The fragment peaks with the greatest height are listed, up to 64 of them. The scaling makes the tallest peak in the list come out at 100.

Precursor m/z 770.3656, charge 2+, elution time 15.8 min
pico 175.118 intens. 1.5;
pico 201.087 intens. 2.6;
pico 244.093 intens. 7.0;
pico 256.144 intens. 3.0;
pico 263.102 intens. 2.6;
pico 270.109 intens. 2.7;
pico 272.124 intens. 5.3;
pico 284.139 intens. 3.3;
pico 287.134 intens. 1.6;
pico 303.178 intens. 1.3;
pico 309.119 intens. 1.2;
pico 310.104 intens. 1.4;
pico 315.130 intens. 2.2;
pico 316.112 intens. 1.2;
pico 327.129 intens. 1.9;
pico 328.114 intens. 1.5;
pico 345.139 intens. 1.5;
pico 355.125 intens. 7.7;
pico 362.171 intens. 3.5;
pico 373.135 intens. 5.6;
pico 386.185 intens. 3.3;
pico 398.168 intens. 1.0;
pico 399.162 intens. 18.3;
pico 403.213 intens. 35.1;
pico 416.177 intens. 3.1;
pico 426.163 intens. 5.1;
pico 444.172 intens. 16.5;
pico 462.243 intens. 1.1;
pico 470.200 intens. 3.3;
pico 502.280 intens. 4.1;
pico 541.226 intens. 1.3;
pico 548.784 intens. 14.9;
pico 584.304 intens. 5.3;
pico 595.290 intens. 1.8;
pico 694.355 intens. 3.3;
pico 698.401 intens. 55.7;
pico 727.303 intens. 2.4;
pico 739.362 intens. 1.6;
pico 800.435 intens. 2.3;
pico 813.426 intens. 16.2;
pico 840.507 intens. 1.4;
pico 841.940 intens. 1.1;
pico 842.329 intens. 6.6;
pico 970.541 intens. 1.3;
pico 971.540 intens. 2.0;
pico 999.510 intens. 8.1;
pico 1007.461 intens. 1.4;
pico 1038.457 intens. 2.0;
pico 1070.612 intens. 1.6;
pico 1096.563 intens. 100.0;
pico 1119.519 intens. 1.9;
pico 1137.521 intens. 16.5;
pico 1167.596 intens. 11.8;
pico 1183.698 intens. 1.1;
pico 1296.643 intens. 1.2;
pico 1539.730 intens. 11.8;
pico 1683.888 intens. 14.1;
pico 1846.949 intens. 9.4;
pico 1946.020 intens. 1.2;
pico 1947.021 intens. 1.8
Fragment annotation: 175.118 is y_1 +R, 403.213 is y_3 +PM, 502.280 is y_4 +V, 698.401 is y_6 +PV, 813.426 is y_7 +D, 999.510 is y_8 +W, 1096.563 is y_9 +P, 548.784 is y_9++, 1167.596 is y_10 +A, 584.304 is y_10++, 1296.643 is y_11 +E, 244.093 is b_3 +GDA, 373.135 is b_4 +E, 444.172 is b_5 +A, 541.226 is b_6 +P, 727.303 is b_7 +W, 842.329 is b_8 +D, 1038.457 is b_10 +PV, 1137.521 is b_11 +V, 386.185 is y_3-NH3, 355.125 is b_4-H2O, 426.163 is b_5-H2O, 1119.519 is b_11-H2O, 345.139 is a_4, 416.177 is a_5, 1539.730 is precursor, 201.087 is internal-AE, 256.144 is internal-PW-CO, 272.124 is internal-AEA, 284.139 is internal-PW, 316.112 is internal-DAE, 470.200 is internal-APWD, 595.290 is internal-PWDPV, 694.355 is internal-PWDPVV
Peptide: GDAEAPWDPVVPMR (99%)
Modifications: none; Formula: C68H102N18O21S; Monoisotopic mass: 1538.7188 Da; Backbone bonds with an ion: 9 of 13; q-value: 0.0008; Protein match: Pumillio RNA binding protein, putative (Tb10.26.0140, Q389G5); Location: 147-160; Protein's organism: Trypanosoma brucei; Observed mass: 1538.717 Da; Order taken from the database: G1-A3, P9-V10, P12-M13

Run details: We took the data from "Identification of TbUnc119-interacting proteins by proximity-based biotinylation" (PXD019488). Material from Trypanosoma brucei was analysed. Sample conditions: strain: procyclic form; material: cells; genotype: N-terminal BioID2 fusion of TbUnc119 (3HA-BioID2-TbUnc119), cumate-inducible; treatment: proximity biotinylation bait: TbUnc119; extract: streptavidin affinity-purified biotinylated proteins, on-bead trypsin digest. Protein cleavage by trypsin. For these measurements the instrument was TripleTOF 5600.